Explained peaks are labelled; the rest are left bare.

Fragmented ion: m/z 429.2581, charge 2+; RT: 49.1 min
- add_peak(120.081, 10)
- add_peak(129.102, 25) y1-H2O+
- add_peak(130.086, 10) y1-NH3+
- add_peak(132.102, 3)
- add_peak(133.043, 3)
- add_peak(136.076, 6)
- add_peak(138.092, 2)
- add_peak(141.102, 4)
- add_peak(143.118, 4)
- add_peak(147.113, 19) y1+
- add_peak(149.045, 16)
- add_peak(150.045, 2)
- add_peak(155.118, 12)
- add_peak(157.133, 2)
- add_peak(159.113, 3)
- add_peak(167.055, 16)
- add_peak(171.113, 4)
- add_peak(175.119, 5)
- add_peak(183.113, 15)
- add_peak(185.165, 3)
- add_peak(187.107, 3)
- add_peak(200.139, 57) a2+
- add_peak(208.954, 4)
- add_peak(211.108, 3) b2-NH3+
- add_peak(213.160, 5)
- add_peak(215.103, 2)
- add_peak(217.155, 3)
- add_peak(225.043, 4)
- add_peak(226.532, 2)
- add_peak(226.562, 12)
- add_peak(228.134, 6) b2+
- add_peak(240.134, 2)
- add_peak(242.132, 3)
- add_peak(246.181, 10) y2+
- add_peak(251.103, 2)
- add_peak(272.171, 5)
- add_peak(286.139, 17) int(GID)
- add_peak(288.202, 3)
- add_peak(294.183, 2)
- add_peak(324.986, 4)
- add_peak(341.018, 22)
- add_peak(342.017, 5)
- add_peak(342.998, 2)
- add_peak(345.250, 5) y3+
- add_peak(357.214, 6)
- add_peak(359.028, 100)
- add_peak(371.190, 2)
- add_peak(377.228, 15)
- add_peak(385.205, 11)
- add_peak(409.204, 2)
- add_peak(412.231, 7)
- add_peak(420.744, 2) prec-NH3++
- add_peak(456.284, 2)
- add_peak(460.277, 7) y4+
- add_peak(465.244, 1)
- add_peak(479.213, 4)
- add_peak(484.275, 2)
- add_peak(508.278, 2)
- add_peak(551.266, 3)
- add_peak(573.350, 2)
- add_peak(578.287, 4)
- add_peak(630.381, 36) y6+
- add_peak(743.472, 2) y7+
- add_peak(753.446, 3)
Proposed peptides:
1) NLGIDVVK: confident
Modifications: none; Molecular formula: C38H68N10O12; Calculated monoisotopic mass: 856.5018 Da; Intensity explained: 35%; Organism: Fervidobacterium pennivorans; Neutral mass: 856.502 Da; Residues whose order the peaks leave open: G3-I4

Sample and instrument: Taxon: Fervidobacterium pennivorans DSM 9078. The sample: strain: DSM 9078; genome: CP003260. The protease used was trypsin. Spectrometer: Orbitrap Exploris 480.